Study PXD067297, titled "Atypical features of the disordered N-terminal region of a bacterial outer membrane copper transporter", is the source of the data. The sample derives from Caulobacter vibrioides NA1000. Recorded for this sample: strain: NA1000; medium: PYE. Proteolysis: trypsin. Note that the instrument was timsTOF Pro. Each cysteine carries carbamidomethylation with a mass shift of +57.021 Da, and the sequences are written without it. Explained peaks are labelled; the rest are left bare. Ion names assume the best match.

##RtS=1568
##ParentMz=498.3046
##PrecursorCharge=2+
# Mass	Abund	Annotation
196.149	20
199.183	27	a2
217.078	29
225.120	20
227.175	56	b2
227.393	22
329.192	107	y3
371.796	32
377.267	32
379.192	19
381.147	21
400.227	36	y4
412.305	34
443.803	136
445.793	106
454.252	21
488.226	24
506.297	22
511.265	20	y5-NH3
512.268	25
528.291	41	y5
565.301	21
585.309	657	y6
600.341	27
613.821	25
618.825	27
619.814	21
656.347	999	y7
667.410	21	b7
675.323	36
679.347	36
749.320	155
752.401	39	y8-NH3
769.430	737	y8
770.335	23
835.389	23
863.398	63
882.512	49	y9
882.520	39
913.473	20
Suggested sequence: LLIAGQAPGR, 0.75; or ILIAGQAPGR, 0.25